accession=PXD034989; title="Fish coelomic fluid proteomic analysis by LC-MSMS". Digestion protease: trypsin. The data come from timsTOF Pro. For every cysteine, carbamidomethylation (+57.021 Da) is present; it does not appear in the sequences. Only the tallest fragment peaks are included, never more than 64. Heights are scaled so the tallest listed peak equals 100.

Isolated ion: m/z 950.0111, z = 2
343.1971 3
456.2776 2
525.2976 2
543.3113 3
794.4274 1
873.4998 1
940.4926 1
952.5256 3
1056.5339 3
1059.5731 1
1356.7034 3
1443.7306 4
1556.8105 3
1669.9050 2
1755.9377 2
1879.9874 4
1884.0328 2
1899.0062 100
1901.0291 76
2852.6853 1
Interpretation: TQIISPEAADKIDELQK
Probability correct: 90%
Also possible: none found
Mods: none | Chemical formula: C82H139N21O30 | Calculated monoisotopic mass: 1897.9997 Da | Matched intensity: 57% | Cleavages seen: 6 of 16 | Precursor neutral mass: 1898.008 Da
Peak labels: b3 343.1971; b4 456.2776; b5-H2O 525.2976; b5 543.3113; y7 873.4998; y9 1059.5731; y12 1356.7034; y13 1443.7306; y14 1556.8105; y15 1669.9050; p 1899.0062